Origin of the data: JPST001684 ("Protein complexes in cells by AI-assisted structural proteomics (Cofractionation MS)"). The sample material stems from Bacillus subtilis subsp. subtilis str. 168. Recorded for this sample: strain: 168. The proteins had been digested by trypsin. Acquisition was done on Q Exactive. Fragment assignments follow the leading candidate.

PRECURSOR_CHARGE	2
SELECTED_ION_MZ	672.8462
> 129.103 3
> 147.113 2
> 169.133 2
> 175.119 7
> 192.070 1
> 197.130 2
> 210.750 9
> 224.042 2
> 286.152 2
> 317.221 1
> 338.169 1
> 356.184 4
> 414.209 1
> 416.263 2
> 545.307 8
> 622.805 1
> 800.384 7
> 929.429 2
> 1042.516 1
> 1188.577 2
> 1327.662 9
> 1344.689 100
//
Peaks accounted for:
ion	m/z
y1 +R	175.119
y3 +LQ	416.263
y4 +E	545.307
y11	1188.577
b4	414.209
b8	800.384
b9 +E	929.429
b10 +L	1042.516
y2-NH3	286.152
p	1344.689
Putative peptide: RAGEASLDELQR
P(correct): 99%
Modifications: none; Chemical formula: C54H93N19O21; Calculated monoisotopic mass: 1343.6793 Da; Share of listed intensity explained: 78%; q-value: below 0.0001; Neutral mass: 1343.678 Da; Order not shown by the fragments: A2-E4, A5-D8